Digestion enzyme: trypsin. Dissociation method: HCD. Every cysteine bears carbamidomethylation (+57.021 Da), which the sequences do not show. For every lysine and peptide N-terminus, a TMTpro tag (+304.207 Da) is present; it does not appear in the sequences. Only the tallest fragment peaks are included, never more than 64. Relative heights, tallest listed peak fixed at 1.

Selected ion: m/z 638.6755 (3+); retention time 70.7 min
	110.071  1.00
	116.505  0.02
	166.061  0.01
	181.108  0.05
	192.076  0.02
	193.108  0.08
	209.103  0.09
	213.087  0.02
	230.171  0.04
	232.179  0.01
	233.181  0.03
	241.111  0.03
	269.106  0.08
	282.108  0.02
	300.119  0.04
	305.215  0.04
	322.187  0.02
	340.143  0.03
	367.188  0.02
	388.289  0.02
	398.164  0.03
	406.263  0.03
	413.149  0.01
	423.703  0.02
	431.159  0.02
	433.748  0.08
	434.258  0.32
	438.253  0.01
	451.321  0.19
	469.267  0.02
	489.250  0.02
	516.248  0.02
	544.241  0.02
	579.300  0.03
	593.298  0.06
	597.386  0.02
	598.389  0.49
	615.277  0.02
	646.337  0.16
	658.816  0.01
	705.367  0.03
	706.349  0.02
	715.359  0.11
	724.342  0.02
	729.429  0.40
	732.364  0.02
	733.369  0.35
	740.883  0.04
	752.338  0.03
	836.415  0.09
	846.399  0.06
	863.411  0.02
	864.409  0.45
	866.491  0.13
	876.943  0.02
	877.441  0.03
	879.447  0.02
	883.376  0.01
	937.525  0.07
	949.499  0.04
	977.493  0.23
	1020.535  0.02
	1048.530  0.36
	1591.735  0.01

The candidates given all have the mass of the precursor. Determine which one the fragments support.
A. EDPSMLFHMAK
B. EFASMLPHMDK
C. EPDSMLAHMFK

EPDSMLAHMFK, choice C. Count the b and y ions that match: 10 for A, 4 for B and 16 for C.

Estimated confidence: secure, 99%
Peak assignments: 110.071 [H immonium], 181.108 [int(AH-CO)], 209.103 [int(AH)], 213.087 [int(PD)], 241.111 [int(HM-CO)], 269.106 [int(HM)], 282.108 [int(PDS-H2O)], 300.119 [int(PDS)], 305.215 [cleaved tag], 322.187 [int(LAH)], 340.143 [int(AHM)], 406.263 [a1], 431.159 [int(PDSM)], 433.748 [y4++], 434.258 [b1], 451.321 [y1], 469.267 [y5++], 544.241 [int(PDSML)], 593.298 [b8++], 598.389 [y2], 615.277 [int(PDSMLA)], 646.337 [b3], 658.816 [b9++], 715.359 [b4-H2O], 729.429 [y3], 733.369 [b4], 740.883 [y10++], 836.415 [a5], 846.399 [b5-H2O], 864.409 [b5], 866.491 [y4], 937.525 [y5], 949.499 [a6], 977.493 [b6], 1020.535 [a7], 1048.530 [b7]